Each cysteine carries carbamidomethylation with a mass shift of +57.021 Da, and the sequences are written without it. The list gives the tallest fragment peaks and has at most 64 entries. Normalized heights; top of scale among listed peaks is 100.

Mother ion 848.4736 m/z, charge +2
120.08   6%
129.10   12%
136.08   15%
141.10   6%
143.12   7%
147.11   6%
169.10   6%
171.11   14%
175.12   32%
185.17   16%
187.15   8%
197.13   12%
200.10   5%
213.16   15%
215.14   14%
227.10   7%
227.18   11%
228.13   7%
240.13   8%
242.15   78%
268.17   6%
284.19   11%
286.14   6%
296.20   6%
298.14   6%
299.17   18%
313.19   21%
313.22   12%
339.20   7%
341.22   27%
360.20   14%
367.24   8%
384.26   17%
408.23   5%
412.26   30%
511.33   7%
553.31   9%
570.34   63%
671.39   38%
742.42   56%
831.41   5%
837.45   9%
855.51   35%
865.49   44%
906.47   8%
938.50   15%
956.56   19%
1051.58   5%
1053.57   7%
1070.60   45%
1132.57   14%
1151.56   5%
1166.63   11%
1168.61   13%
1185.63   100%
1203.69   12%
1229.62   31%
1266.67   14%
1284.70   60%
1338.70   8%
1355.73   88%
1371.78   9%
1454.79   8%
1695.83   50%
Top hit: GALVAVDNTLATPLGQR 99%
Monoisotopic mass: 1694.9315 Da
Matched intensity: 70%
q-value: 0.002
Source protein: Cystathionine gamma-synthase (metB2, A0ABY3Z475)
Precursor neutral mass: 1694.933 Da
Fragment ions:
* 175.12 = y1
* 360.20 = y3
* 570.34 = y5
* 671.39 = y6
* 742.42 = y7
* 855.51 = y8
* 956.56 = y9
* 1070.60 = y10
* 1185.63 = y11
* 1284.70 = y12
* 1355.73 = y13
* 1454.79 = y14
* 242.15 = b3
* 341.22 = b4
* 412.26 = b5
* 511.33 = b6
* 553.31 = y5-NH3
* 1053.57 = y10-NH3
* 1168.61 = y11-NH3
* 1338.70 = y13-NH3
* 313.22 = a4
* 384.26 = a5
* 143.12 = int(VA-CO)
* 171.11 = int(VA)
* 185.17 = int(LV-CO)
* 187.15 = int(TL-CO)
* 197.13 = int(TL-H2O)
* 213.16 = int(LV)
* 215.14 = int(TL)
* 268.17 = int(PLG)
* 286.14 = int(AVD)
* 299.17 = int(LGQ)

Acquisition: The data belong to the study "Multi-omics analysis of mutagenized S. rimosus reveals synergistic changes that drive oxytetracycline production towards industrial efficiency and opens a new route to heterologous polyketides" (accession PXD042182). Origin (species): Streptomyces rimosus subsp. rimosus. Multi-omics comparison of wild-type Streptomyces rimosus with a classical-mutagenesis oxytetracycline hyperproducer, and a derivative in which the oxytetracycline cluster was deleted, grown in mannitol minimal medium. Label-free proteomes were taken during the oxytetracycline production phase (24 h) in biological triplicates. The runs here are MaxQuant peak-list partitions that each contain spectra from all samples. Recorded for this sample: material: cells. The proteins had been digested by trypsin. The mass spectrometer used for acquisition was Q Exactive HF. Fragments with a clear isotope pattern were recalculated as singly charged ions.